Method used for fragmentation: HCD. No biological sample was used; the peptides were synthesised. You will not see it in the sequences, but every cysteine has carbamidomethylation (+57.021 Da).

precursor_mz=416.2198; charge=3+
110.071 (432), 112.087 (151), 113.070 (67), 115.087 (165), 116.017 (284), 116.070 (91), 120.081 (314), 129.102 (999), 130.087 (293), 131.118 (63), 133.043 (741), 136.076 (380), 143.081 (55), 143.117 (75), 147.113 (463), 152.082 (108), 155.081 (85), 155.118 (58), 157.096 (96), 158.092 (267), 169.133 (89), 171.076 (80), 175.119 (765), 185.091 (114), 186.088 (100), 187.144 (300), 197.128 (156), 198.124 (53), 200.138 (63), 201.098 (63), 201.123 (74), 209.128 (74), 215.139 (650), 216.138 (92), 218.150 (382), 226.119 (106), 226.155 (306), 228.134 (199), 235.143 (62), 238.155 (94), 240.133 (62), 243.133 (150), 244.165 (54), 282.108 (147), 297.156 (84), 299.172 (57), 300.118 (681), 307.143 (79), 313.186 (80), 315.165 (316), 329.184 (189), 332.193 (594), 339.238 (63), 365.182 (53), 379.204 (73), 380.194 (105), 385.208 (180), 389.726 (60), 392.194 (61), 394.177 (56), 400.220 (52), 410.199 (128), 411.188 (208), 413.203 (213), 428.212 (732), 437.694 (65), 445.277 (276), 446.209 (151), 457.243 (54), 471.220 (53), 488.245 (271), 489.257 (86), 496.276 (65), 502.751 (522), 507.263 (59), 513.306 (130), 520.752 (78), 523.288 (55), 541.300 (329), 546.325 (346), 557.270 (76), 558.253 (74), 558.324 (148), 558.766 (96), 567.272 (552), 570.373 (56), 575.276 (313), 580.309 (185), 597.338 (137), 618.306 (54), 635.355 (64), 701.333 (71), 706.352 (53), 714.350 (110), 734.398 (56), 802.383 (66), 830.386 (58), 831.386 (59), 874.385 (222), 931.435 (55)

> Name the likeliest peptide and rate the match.
KPSDLCTINAK - 99%

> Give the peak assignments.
{"y1-H2O": 129.102, "imm. C(cam)": 133.043, "b4": 428.212, "int(PSD)": 300.118, "y3": 332.193, "y1": 147.113, "y2": 218.150, "y5": 546.325, "b5": 541.300, "y3-NH3": 315.165, "b2": 226.155, "y1-NH3": 130.087, "y4": 445.277, "int(PSDL)": 413.203, "b4-NH3": 411.188, "int(TIN)": 329.184, "int(PSD-H2O)": 282.108, "a5": 513.306, "b4-H2O": 410.199, "b3 2+": 157.096, "b3": 313.186, "b2-NH3": 209.128, "y2-NH3": 201.123, "b6": 701.333, "b7": 802.383, "y2-H2O": 200.138, "int(INA)": 299.172, "b5-H2O": 523.288, "y6": 706.352, "a4": 400.220}

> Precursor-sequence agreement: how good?
Theoretical m/z = 416.2202, thus error = -0.9 ppm.